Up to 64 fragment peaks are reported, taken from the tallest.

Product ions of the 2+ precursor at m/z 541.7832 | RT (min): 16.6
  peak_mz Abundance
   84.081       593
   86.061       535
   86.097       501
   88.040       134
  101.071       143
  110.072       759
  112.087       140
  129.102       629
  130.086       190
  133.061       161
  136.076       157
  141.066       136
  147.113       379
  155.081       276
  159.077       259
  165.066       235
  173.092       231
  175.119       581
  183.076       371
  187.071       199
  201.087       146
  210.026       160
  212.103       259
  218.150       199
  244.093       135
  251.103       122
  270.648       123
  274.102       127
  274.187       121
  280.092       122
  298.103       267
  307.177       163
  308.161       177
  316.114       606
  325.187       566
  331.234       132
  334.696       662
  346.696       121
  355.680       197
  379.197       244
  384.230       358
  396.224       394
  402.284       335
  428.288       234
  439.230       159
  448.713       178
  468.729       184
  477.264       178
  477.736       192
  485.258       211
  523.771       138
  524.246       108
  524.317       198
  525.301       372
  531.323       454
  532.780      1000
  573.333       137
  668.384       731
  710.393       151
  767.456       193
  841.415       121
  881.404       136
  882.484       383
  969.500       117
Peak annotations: 147.113: y1 +K, 402.284: y3 +VR, 531.323: y4 +E, 668.384: y5 +H, 334.696: y5^2+, 767.456: y6 +V, 384.230: y6^2+, 882.484: y7 +D, 969.500: y8 +S, 485.258: y8^2+, 201.087: b2 +[+42.0106]-AS, 316.114: b3 +D, 468.729: b8^2+, 129.102: y1-H2O, 130.086: y1-NH3, 183.076: b2-H2O, 298.103: b3-H2O, 86.061: a1, 173.092: a2, 532.780: precursor-H2O^2+, 84.081: K-NH3 immonium, 88.040: D immonium, 110.072: H immonium, 112.087: R-NH3 immonium
Potential peptides:
1. [+42.0106]-ASDVHEVRK [90%]
Modified residues: acetylation on the N-terminus
Calculated monoisotopic mass: 1081.5516 Da
Explained intensity: 54%
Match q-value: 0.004
Organism: Homo sapiens

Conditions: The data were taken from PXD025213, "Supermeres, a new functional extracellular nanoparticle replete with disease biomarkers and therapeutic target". Sample origin: Homo sapiens. Ultracentrifugation and iodixanol gradient isolation, RIPA lysis, SDS-PAGE gel run-in, in-gel trypsin digestion, C18 nanoLC 180 min gradient, Q Exactive Plus data-dependent MS/MS. Protein cleavage by trypsin. Spectra were recorded on Q Exactive Plus using HCD fragmentation.